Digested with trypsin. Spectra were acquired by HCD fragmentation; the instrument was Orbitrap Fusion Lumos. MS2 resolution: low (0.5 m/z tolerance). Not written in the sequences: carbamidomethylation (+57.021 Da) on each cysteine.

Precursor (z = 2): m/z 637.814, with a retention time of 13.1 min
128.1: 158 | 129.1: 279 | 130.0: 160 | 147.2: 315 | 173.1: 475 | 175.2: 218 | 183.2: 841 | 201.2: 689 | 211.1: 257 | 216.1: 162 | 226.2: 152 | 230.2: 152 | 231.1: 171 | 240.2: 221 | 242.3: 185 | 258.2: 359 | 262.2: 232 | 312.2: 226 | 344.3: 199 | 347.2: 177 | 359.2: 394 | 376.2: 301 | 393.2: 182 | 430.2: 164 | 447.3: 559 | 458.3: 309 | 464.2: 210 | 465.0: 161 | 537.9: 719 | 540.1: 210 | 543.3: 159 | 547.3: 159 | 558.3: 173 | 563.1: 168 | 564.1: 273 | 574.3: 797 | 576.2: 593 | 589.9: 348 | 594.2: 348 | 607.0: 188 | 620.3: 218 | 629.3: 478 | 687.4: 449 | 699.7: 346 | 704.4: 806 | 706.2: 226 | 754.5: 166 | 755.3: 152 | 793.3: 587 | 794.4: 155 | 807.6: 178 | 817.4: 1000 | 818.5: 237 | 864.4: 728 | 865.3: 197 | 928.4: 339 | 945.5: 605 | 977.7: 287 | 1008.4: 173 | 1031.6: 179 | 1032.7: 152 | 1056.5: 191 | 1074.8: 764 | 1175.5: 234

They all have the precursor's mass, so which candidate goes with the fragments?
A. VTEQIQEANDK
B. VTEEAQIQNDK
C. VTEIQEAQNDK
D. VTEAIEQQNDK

The answer is A. Compare the matched b and y ions: 14 for A, 8 for B, 9 for C and 8 for D.

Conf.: secure
Annotated peaks: 147.2 y(1)+, 262.2 y(2)+, 376.2 y(3)+, 447.3 y(4)+, 576.2 y(5)+, 704.4 y(6)+, 817.4 y(7)+, 945.5 y(8)+, 1074.8 y(9)+, 537.9 y(9)++, 1175.5 y(10)+, 201.2 b(2)+, 458.3 b(4)+, 129.1 y(1)-H2O+, 183.2 b(2)-H2O+, 312.2 b(3)-H2O+, 173.1 a(2)+, 818.5 y(7)+ 13C